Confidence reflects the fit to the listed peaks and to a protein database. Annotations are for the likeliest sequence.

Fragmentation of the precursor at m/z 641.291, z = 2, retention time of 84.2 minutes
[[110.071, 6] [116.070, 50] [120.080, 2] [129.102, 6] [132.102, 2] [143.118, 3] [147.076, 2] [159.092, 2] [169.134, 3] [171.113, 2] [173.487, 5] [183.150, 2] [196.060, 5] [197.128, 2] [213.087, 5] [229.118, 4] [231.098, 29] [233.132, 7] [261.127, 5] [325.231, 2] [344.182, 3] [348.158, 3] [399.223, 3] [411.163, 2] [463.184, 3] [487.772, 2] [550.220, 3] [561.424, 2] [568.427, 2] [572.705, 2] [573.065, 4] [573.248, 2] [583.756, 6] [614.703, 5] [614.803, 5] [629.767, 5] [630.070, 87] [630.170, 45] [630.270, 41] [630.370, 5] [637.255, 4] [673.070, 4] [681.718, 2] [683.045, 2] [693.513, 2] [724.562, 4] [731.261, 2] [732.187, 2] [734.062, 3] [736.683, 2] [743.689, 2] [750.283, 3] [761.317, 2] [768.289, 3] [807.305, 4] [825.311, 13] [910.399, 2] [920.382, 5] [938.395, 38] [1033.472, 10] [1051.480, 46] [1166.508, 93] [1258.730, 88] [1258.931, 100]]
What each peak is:
y1 +P	116.07
y2 +D	231.10
y3 +L	344.18
b2 +M[+15.9949]L	261.13
b3 +S	348.16
b4 +D	463.18
b5 +S	550.22
b6 +S	637.26
b7 +M	768.29
b8 +G	825.31
b9 +L	938.40
b10 +L	1051.48
b11 +D	1166.51
y2-H2O	213.09
b2-CH4SO	197.13
b6-CH4SO	573.25
b7-H2O	750.28
b8-CH4SO	761.32
b8-H2O	807.31
b9-H2O	920.38
b10-H2O	1033.47
a2	233.13
a9	910.40
internal GL-CO	143.12
internal GL	171.11
internal LD	229.12
internal GLLD	399.22
Rank 1: M[+15.9949]LSDSSMGLLDP
Probability correct: 99%
Runners-up: none
PTMs: oxidation on M1 | Calculated mass: 1280.5628 Da | Share of listed intensity explained: 43% | Backbone bonds with an ion: 10 of 11 | Measured neutral mass: 1280.567 Da | Residues the ladder does not order: M1-L2

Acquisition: Origin (species): Homo sapiens. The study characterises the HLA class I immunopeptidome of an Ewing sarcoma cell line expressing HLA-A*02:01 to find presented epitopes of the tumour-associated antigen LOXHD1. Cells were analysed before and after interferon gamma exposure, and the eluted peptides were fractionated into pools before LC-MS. Sample details: run type: fraction series; strain: SK-N-MC expressing HLA-A*02:01; material: cells; health: Ewing sarcoma; treatment: untreated; extract: HLA class I peptides (bb7.2 immunoprecipitation); fraction: 6. No protease step here; the peptides were measured undigested. MS used: Orbitrap Fusion.